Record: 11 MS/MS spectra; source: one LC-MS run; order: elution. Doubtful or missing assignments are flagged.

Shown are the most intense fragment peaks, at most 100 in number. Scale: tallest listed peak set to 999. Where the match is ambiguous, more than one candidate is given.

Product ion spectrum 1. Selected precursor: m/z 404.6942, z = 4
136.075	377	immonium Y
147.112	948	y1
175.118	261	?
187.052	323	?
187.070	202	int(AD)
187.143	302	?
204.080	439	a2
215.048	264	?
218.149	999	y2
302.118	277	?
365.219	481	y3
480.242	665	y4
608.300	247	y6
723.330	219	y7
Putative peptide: C(+57.02)AQYKK(+114.04)DGADFAK (0.55) / C(+57.02)AQYK(+114.04)KDGADFAK (0.45)
The doubt is over which residue is modified.

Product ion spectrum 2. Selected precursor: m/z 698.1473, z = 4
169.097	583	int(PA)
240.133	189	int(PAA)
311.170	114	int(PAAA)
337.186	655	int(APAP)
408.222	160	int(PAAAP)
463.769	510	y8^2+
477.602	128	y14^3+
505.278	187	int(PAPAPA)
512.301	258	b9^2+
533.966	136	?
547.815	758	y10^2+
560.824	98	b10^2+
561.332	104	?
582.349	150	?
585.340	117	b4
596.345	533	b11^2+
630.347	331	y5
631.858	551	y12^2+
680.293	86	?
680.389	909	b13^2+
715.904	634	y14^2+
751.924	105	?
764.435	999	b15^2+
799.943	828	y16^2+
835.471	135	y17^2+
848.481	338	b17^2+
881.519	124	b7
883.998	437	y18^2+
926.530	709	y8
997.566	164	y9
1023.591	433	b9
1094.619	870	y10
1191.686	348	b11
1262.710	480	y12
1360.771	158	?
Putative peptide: KDVK(+114.04)KPAAAPAPAPAPAPAPAKPKEEK (0.45) / KDVKK(+114.04)PAAAPAPAPAPAPAPAKPKEEK (0.35) / K(+114.04)DVKKPAAAPAPAPAPAPAPAKPKEEK (0.05)
The doubt is over which residue is modified.
Protein match: Myosin light chain 1/3, skeletal muscle isoform (Myl1, P05977)

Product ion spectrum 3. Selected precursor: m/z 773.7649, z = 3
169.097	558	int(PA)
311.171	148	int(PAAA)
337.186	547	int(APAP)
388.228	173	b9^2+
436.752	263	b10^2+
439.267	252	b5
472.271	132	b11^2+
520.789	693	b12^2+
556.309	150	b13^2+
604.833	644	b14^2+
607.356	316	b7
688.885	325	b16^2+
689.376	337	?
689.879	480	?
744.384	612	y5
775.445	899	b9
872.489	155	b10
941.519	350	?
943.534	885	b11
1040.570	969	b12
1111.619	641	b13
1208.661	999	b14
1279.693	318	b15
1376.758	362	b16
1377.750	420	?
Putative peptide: KPAAAPAPAPAPAPAPAKPK(+114.04)EEK (0.98)
Cleavages seen: 11 of 22
Protein match: Myosin light chain 1/3, skeletal muscle isoform (Myl1, P05977)

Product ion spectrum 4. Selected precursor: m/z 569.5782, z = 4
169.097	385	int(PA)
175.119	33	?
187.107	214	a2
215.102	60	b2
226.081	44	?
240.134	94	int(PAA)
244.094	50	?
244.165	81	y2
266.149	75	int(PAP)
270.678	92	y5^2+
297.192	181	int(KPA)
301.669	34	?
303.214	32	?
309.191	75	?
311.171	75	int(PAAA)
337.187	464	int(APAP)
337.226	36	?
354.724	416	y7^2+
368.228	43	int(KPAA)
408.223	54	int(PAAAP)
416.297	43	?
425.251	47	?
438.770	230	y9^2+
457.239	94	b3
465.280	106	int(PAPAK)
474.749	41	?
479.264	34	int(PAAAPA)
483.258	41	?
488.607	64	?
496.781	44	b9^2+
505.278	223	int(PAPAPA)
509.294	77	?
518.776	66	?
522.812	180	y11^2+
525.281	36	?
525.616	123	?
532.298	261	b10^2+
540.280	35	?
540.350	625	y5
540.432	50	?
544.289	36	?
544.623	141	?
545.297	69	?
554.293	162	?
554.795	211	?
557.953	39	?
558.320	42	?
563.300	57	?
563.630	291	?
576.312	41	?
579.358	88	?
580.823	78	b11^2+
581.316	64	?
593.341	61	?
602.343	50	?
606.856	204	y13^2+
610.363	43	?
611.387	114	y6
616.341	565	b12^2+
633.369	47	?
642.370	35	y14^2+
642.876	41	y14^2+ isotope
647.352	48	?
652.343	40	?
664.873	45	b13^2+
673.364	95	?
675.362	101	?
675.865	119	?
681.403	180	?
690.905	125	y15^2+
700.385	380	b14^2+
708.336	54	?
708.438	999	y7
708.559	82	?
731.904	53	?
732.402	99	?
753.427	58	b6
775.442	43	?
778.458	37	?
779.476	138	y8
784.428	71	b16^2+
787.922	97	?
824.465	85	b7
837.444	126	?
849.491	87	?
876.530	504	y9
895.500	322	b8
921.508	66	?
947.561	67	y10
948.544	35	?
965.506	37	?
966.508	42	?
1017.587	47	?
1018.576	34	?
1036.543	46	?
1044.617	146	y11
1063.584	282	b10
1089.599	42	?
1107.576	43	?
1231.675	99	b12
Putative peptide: DVK(+114.04)KPAAAPAPAPAPAPAPAKPK (0.95)
Cleavages seen: 16 of 22
Protein match: Myosin light chain 1/3, skeletal muscle isoform (Myl1, P05977)

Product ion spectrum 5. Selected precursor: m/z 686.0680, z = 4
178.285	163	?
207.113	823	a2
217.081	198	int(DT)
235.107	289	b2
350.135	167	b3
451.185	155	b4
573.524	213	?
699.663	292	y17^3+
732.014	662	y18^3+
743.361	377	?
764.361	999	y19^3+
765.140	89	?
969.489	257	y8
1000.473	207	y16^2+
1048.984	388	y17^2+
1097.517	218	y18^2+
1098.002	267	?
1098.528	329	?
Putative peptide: SFDTPPPPM(+15.99)DEKHNYYTSISKDR (0.90)
Cleavages seen: 7 of 22
Protein match: Phosphoglycerate mutase 2 (Pgam2, O70250)

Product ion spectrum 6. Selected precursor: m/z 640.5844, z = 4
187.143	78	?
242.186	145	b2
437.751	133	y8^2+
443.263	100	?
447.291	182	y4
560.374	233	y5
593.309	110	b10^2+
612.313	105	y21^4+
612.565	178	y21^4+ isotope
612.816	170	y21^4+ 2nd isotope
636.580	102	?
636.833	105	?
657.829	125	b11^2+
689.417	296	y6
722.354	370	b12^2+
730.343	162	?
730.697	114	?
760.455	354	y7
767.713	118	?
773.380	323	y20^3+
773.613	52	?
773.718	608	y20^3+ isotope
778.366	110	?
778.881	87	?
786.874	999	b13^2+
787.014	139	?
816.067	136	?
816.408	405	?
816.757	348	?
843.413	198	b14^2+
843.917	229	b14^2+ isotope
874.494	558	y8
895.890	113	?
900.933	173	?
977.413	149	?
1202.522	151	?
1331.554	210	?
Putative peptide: IKELTERAEDEEEINAELTAKK (0.99)
Cleavages seen: 11 of 21
Protein match: Myosin-4 (Myh4, Q5SX39)

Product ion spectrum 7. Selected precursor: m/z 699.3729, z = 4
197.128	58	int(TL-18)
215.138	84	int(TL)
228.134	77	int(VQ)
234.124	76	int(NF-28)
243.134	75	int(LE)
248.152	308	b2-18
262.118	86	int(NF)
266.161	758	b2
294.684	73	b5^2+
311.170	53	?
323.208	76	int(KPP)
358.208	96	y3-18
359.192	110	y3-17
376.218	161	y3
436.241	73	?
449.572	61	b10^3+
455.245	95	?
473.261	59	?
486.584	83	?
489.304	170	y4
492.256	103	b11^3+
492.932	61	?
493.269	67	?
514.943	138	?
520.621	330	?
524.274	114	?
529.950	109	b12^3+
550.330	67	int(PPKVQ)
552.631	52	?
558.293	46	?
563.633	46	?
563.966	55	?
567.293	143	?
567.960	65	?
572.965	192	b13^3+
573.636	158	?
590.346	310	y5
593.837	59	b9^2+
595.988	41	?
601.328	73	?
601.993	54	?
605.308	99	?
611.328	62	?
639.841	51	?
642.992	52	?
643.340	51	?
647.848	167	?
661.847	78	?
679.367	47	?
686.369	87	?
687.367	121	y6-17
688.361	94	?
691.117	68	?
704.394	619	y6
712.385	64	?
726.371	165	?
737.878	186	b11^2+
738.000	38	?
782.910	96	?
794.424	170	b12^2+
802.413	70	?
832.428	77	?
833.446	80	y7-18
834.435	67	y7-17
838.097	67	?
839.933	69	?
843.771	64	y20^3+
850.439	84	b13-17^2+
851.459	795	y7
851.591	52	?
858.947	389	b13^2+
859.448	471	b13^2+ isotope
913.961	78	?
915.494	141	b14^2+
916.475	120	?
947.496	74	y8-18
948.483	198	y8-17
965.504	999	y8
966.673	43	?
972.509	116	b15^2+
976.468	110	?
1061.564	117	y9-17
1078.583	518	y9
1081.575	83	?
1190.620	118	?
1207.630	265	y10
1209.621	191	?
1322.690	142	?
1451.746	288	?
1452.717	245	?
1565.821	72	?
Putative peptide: HKPPKVQEK(+114.04)C(+57.02)QLEINFNTLQTK (0.90) / HKPPK(+114.04)VQEKC(+57.02)QLEINFNTLQTK (0.05)
The doubt is over which residue is modified.
Cleavages seen: 13 of 21

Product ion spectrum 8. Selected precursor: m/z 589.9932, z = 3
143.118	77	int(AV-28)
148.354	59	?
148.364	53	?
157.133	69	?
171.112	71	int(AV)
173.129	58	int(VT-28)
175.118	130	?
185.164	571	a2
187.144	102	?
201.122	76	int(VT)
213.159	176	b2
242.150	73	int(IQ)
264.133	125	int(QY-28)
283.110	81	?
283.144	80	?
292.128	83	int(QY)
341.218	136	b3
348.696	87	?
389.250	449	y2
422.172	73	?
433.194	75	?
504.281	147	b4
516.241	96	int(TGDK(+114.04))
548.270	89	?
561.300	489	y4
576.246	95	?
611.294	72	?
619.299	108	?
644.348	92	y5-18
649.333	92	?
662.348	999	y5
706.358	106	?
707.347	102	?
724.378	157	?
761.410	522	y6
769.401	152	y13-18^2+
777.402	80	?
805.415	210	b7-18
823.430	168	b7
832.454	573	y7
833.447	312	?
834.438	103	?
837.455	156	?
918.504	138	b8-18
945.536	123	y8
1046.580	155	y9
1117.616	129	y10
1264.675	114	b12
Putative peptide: VIQYFATIAVTGDK(+114.04)K (0.95)
Cleavages seen: 12 of 14

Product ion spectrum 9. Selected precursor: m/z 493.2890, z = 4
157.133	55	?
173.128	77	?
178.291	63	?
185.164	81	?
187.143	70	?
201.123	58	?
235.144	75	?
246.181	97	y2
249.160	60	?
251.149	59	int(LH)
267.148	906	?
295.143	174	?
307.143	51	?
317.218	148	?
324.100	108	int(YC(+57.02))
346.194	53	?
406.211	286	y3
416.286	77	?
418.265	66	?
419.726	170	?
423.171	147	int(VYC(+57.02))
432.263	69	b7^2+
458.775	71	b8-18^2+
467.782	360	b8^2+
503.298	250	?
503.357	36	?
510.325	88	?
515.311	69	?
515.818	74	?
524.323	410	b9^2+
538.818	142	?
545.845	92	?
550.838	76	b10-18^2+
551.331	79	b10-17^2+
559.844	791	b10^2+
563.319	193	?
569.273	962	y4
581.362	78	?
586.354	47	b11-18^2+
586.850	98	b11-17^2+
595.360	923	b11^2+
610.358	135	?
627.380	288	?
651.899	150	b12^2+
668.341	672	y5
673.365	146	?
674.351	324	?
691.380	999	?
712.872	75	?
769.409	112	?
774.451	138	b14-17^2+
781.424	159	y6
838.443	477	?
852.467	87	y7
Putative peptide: KRLHNTIALAALVYC(+57.02)VK (0.99)
Cleavages seen: 9 of 16
Protein match: Transmembrane protein 11, mitochondrial (Tmem11, Q8BK08)
Probable co-eluting peptide: FFQM(+15.99)VGLK [z=2] - b2 = 295.143, y3 = 317.218, y4 = 416.286, y5 = 563.319, y6 = 691.380, y7 = 838.443

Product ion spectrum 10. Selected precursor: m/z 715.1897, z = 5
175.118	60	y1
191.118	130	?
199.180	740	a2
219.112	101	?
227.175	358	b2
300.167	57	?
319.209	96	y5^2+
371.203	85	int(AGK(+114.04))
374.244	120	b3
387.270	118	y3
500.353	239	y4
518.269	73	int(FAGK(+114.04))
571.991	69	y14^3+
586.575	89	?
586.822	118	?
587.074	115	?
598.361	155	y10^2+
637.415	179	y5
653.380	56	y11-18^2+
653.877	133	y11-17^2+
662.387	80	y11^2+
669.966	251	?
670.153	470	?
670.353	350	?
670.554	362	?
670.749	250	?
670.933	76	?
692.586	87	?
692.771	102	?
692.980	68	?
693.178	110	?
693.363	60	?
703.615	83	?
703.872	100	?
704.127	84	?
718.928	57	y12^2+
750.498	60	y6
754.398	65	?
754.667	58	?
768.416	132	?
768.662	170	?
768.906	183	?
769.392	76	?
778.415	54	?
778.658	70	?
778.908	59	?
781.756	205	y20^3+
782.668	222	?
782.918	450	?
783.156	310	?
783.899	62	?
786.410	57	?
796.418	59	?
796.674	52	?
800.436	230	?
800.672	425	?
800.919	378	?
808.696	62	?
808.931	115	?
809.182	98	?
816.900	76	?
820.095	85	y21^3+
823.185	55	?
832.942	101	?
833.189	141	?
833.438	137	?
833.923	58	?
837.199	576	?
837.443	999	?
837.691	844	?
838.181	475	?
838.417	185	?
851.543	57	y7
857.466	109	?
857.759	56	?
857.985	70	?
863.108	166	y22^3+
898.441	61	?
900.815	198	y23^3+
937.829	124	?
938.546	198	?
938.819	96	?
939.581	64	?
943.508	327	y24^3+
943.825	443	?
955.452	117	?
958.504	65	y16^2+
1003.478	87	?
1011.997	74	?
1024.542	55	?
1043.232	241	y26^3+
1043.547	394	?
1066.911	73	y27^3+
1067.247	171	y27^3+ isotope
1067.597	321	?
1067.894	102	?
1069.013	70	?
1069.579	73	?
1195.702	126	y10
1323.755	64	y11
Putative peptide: LIFAGK(+114.04)QLEDGRTLSDYNIQKESTLHLVLR (0.99)
Cleavages seen: 19 of 29

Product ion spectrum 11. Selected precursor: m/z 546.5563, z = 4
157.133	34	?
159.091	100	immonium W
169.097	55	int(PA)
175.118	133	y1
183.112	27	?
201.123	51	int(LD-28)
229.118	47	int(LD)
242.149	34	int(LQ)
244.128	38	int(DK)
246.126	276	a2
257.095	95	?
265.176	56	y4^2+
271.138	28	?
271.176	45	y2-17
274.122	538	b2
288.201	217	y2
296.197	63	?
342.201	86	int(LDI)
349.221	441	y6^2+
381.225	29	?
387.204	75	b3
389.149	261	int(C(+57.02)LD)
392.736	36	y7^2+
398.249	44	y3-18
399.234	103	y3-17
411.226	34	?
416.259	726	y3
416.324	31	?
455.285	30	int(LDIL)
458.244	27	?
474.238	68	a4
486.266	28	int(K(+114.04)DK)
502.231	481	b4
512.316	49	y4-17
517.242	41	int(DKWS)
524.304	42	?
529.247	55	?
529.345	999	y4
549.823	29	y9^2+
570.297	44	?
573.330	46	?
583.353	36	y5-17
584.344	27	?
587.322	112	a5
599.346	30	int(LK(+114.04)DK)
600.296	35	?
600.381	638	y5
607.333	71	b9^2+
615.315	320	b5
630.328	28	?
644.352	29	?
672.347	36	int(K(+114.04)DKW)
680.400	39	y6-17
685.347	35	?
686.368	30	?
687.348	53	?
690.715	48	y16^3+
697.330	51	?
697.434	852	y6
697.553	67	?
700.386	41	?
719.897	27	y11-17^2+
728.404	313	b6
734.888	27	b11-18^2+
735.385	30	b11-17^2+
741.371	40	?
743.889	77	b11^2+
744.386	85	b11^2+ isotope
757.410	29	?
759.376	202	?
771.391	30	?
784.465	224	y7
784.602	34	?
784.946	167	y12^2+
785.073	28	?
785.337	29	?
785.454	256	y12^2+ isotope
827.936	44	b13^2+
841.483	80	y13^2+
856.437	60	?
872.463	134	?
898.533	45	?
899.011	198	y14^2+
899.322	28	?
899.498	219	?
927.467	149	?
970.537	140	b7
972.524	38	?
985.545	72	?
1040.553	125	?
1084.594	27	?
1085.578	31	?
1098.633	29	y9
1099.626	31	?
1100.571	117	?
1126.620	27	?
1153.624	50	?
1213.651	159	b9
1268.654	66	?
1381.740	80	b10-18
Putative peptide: IC(+57.02)LDILK(+114.04)DKWSPALQIR (0.90) / IC(+57.02)LDILKDK(+114.04)WSPALQIR (0.10)
The doubt is over which residue is modified.
Cleavages seen: 16 of 16
Protein match: Ubiquitin-conjugating enzyme E2 N (Ube2n, P61089)

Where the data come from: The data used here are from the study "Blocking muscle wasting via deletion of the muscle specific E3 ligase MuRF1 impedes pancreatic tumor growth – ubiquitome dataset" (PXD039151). Organism(s): Mus musculus. Tibialis anterior muscles pooled per group (3-6 mice), proteins extracted and trypsin digested, diGly (K-ε-GG) peptides enriched with the PTMScan Ubiquitin Remnant Motif kit, LC-MS/MS on Orbitrap Fusion Lumos. Sample details: material: tibialis anterior muscle (pooled); extract: diGly (K-ε-GG) ubiquitin remnant peptide enrichment. Enzymatic digestion was performed using trypsin. MS/MS on Orbitrap Fusion Lumos, fragmentation by HCD.